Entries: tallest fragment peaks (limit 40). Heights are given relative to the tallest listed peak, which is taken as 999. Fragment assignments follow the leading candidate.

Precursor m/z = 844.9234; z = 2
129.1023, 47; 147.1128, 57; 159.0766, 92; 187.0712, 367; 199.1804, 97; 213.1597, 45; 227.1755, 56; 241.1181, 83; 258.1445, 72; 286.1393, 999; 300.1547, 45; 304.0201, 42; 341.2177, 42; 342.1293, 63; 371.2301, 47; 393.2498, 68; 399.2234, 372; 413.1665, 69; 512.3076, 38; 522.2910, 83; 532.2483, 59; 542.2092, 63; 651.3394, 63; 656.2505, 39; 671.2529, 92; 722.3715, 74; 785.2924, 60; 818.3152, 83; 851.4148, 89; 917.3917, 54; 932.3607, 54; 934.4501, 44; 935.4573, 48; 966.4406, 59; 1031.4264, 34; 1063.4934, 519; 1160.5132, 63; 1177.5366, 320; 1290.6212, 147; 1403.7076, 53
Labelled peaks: b3 (286.14); y9 (1063.49); b4 (399.22); b2 (187.07); y10 (1177.54); y11 (1290.62); int. LI-CO (199.18); a2 (159.08); int. PDEAEE (671.25); y7 (851.41); y4 (522.29); y6 (722.37); a3 (258.14); int. PDEA (413.17); y3 (393.25); y10-NH3 (1160.51); int. PDE (342.13); int. PDEAE (542.21); y5 (651.34); y9²⁺ (532.25); y8 (966.44); y1 (147.11); int. LI (227.18); y12 (1403.71); a4 (371.23); y1-H2O (129.10); int. VL (213.16); int. LIN (341.22); b5 (512.31)
Putative peptide: DAVLINPDEAEEFVK
Certainty: 0.99
PTMs: none | Chemical formula: C75H117N17O27 | Calculated monoisotopic mass: 1687.8305 Da | Precursor mass error: +1.0 ppm | Backbone bonds with an ion: 12 of 14 | Protein match: Fructose-1,6-bisphosphate aldolase, class II (fba, A0ABN0BAG8) | Residues: 151-165 | Taxon: Helicobacter cinaedi | Order not shown by the fragments: D1-A2, F13-V14

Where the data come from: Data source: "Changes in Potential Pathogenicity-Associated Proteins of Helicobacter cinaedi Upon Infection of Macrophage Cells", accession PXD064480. In terms of species, the sample is from Helicobacter cinaedi CCUG 18818 = ATCC BAA-847. Digested with trypsin. Instrument used: Q Exactive HF.